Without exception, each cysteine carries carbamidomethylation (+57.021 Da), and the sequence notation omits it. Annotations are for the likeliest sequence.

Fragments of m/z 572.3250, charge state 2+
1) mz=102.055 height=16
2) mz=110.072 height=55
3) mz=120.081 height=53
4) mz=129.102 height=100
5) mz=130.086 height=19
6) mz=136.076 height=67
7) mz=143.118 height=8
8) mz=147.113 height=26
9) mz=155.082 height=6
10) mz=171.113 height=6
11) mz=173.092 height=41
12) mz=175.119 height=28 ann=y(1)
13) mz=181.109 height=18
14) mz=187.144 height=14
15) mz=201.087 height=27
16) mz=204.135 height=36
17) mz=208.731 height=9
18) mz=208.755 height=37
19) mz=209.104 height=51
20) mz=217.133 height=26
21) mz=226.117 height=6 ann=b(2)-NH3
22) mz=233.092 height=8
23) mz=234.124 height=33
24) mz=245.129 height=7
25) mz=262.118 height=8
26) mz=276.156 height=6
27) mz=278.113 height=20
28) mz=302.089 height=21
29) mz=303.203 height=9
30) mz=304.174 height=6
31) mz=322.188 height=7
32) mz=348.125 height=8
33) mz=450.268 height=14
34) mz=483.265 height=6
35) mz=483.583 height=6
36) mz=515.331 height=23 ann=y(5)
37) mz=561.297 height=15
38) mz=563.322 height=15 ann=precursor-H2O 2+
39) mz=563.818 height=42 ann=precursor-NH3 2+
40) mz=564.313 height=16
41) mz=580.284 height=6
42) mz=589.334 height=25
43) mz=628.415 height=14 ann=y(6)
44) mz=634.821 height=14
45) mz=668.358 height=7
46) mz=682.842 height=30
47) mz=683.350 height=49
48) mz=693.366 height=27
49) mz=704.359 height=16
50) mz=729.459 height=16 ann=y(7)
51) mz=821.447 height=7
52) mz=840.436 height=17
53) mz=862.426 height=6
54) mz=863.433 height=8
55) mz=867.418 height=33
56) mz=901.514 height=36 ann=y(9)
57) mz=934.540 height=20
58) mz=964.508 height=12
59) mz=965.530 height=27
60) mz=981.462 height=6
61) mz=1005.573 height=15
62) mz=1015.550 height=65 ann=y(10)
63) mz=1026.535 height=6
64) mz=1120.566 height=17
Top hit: KNGDTLGGIIR [high]
Modifications: none | Calculated mass: 1142.6408 Da | Bonds covered: 6 of 10 | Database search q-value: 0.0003 | Source protein: Chorismate synthase (aroC, A0A3Q8CWT3) | Protein positions: 209-219 | Species: Liquorilactobacillus hordei | Neutral mass: 1142.635 Da | Order taken from the database: G3-D4, G7-I10
Another precursor seems to contribute: HAINSGLFVGK/2 at m/z 571.82, with y(1) 147.113, y(2) 204.135, b(2) 209.104, y(3) 303.203, b(3) 322.188, y(4) 450.268, b(6) 580.284, b(7) 693.366, y(8) 821.447, b(8) 840.436, y(9) 934.540, y(10) 1005.573

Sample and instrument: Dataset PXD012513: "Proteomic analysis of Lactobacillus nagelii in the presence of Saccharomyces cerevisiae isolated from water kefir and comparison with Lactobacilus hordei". Digestion protease: trypsin. Precursors were fragmented using HCD; instrument: Q Exactive HF.